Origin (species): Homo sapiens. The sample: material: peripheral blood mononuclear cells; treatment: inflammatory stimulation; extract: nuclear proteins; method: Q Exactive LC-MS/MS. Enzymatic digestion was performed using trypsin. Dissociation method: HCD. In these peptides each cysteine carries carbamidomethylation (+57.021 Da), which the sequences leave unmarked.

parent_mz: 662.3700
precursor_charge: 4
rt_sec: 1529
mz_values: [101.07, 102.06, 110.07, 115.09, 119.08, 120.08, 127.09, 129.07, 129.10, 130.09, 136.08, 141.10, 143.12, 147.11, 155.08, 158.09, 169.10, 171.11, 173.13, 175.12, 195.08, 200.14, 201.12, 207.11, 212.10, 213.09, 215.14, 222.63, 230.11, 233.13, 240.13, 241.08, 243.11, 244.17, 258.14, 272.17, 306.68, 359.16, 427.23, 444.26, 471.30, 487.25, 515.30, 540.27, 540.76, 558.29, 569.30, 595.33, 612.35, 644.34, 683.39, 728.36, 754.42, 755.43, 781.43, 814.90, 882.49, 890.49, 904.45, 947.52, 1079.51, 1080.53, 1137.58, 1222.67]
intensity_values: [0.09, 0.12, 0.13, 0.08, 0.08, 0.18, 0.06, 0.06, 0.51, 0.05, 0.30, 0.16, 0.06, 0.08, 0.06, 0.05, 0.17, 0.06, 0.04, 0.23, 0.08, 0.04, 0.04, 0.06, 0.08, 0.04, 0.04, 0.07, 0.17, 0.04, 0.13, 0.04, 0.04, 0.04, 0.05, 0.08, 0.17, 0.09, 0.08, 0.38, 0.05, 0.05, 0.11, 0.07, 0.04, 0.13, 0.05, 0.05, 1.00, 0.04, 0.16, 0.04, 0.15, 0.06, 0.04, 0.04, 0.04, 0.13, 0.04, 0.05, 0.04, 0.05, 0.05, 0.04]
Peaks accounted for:
175.12: y1+
444.26: y4+
222.63: y4++
515.30: y5+
612.35: y6+
306.68: y6++
683.39: y7+
230.11: b2+
359.16: b3+
487.25: b4+
558.29: b5+
890.49: b16++
158.09: y1-NH3+
427.23: y4-NH3+
595.33: y6-NH3+
212.10: b2-H2O+
213.09: b2-NH3+
540.27: b5-H2O+
141.10: int(AP-CO)
143.12: int(GL-CO)
169.10: int(AP)
171.11: int(GL)
200.14: int(KA)
240.13: int(AAP)
243.11: int(NQ)
258.14: int(EK)
101.07: Imm-Q
102.06: Imm-E
Likeliest peptide: TQEKAPVKKINQEEVGLAAPAPTAR, 0.99
Calculated monoisotopic mass: 2645.4501 Da
Error: +0.3 ppm
Bond coverage: 10 of 24
Taxon: Homo sapiens
Observed mass: 2645.451 Da
Order not shown by the fragments: T1-Q2, P6-G16, L17-A18, P22-A24